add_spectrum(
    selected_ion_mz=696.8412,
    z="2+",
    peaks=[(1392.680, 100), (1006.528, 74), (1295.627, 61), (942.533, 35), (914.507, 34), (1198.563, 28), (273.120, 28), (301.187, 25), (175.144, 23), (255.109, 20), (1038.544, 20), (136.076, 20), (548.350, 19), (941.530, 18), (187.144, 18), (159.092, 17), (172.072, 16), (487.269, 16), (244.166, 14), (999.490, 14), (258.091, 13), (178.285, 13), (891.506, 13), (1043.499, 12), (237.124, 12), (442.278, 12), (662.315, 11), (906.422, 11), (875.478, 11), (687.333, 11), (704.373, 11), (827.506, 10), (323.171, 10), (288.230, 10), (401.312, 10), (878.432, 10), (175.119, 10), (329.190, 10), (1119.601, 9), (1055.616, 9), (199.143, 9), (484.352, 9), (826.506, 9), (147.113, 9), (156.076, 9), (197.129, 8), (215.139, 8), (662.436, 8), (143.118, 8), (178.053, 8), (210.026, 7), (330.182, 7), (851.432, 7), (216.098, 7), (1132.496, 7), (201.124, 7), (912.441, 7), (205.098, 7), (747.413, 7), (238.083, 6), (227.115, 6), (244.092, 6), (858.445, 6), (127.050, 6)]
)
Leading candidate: PPC[Carbamidomethyl]YQFLWGPK
Confidence: high, 99%
Modified residues: carbamidomethylation on C3; Elemental formula: C68H93N15O15S; Precursor mass error: -1.3 ppm; Intensity explained: 35%; Taxon: Mus musculus; Specificity: one end was not made by the enzyme; Order not shown by the fragments: F6-L7
Annotated peaks:
136.076	imm. Y
147.113	y1
159.092	imm. W
244.166	y2
301.187	y3
487.269	y4
747.413	y6
858.445	y7-NH3
875.478	y7
906.422	b7
1038.544	y8
1132.496	b9-NH3
1198.563	y9
1295.627	y10
1392.680	precursor

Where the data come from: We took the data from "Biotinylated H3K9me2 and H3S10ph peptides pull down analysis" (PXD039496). This sample is of Mus musculus origin. Conditions of this sample: strain: EGFP-SSC cell line; material: spermatogonial stem cell lysate; treatment: H3K9me2 peptide bait; time: 48 h differentiation co-culture; extract: biotin-streptavidin peptide pull-down, on-bead digest. Proteolysis was carried out with trypsin. Note that the instrument was Orbitrap Fusion Lumos. The software merged each recognised isotope cluster into one peak at charge 1.